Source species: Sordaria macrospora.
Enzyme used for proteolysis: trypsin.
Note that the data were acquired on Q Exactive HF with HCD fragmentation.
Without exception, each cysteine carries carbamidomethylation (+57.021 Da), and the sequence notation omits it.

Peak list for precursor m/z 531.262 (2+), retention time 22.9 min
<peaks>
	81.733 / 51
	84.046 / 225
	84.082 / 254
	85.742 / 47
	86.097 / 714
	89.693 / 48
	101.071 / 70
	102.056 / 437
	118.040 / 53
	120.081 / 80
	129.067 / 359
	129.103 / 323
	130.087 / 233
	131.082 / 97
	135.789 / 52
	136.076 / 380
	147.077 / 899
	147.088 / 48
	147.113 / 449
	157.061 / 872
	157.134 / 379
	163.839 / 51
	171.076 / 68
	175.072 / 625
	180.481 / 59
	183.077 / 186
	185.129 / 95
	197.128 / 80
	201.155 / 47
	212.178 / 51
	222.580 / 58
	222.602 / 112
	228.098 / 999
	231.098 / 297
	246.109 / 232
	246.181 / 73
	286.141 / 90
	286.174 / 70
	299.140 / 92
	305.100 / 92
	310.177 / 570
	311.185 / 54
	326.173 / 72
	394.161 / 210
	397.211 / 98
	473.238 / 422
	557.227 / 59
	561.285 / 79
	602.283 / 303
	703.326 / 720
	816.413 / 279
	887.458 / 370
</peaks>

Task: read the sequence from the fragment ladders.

From precursor m/z 531.262 and charge 2+, the neutral mass comes to 1060.509 Da.

The y series goes from the C-terminus, and its starting value is water plus a proton (19.018):
y1 147.113: +128.095 = K
y2 310.177: +163.064 = Y
y3 473.238: +163.061 = Y
y4 602.283: +129.045 = E
y5 703.326: +101.043 = T
y6 816.413: +113.087 = L/I
y7 887.458: +71.045 = A
What remains between the final y ion and the whole peptide (MH+)? 174.06 = tentatively S + S

b ladder as read from the N-terminus, with a proton (1.007) as the base:
b2 175.072: +174.065 = tentatively S + S
b3 246.109: +71.037 = A

From these steps alone: [174.065 Da]ALTEYYK. L = Leu or Ile.

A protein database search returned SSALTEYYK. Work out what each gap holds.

Gap 174.065 -> SS (174.064)
Its calculated mass is 1060.508 Da, and the precursor gives 1060.509.

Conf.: almost certain
Fragment assignments: 84.046 imm. E-H2O, 84.082 imm. K-NH3, 86.097 imm. L/I, 102.056 imm. E, 129.103 y1-H2O, 130.087 y1-NH3, 136.076 imm. Y, 147.077 a2, 147.113 y1, 157.061 b2-H2O, 157.134 AL-CO internal, 175.072 b2, 185.129 AL internal, 228.098 b3-H2O, 231.098 TE internal, 246.109 b3, 286.174 ALT internal, 310.177 y2, 394.161 TEY internal, 473.238 y3, 557.227 TEYY internal, 602.283 y4, 703.326 y5, 816.413 y6, 887.458 y7